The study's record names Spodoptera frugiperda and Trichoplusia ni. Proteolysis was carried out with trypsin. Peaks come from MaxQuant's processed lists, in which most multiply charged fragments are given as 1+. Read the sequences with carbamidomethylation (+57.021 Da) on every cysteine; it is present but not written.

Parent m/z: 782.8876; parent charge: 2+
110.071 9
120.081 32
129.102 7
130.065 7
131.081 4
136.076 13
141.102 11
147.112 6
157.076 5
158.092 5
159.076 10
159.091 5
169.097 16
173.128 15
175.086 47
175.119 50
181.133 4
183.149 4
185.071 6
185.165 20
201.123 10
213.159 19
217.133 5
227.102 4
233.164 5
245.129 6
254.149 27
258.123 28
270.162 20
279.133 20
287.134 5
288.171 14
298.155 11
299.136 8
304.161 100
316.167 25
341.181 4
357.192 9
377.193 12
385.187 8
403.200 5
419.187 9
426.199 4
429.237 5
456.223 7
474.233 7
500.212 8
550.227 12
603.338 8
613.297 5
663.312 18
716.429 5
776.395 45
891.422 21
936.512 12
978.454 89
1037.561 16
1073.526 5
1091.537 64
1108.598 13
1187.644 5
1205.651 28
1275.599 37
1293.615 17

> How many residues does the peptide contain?
A total of 13 residues.

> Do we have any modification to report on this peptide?
Yes. On the peptide: oxidation on W4.

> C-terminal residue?
The residue is arginine (R).

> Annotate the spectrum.
a2+ 131.081
y1-NH3+ 158.092
b2+ 159.076
imm(W) 159.091
int(SL-CO) 173.128
y1+ 175.119
int(SL) 201.123
int(LM) 245.129
b3-H2O+ 254.149
y2-NH3+ 287.134
int(LW(+15.99)-CO) 288.171
y2+ 304.161
int(LW(+15.99)) 316.167
int(SLW(+15.99)-H2O) 385.187
int(SLW(+15.99)) 403.200
y3+ 419.187
b4-H2O+ 456.223
b4+ 474.233
y4+ 550.227
y5+ 663.312
y6+ 776.395
y7+ 891.422
y8+ 978.454
y9-H2O+ 1073.526
y9+ 1091.537
y10-H2O+ 1275.599
y10+ 1293.615

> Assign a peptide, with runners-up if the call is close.
ASLW(+15.99)LSDLLMDER
Est. probability: 90%

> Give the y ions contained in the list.
y1, y2, y3, y4, y5, y6, y7, y8, y9 and y10.

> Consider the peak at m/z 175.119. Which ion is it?
m/z 175.119: y1+, the last residue (R), charge 1+.